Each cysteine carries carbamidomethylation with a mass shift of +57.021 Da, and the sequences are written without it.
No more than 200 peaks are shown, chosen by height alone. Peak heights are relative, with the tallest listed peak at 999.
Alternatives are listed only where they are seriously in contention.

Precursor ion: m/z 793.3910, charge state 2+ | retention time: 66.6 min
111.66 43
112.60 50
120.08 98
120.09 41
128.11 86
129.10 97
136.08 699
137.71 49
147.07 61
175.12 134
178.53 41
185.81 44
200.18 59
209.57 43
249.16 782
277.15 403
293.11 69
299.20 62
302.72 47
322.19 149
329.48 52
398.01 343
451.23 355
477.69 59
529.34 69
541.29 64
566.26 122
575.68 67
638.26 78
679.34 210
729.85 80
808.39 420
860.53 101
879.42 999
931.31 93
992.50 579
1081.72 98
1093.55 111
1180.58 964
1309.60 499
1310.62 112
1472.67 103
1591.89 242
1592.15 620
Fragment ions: 175.12 (y1); 322.19 (y2); 451.23 (y3); 566.26 (y4); 679.34 (y5); 808.39 (y6); 879.42 (y7); 992.50 (y8); 1093.55 (y9); 1180.58 (y10); 1472.67 (y12); 277.15 (b2); 249.16 (a2); 293.11 (int(YE)); 120.08 (F immonium); 136.08 (Y immonium)
Top candidate: LYESTLAELDEFR [99%]
Chemical formula: C71H108N16O25; Precursor mass error: +0.2 ppm; Intensity explained: 65%; Bond coverage: 12 of 12; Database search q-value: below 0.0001; Species: Schistosoma mansoni

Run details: This sample is of Schistosoma mansoni origin. Peptides were generated by digestion with trypsin. Run on Q Exactive HF.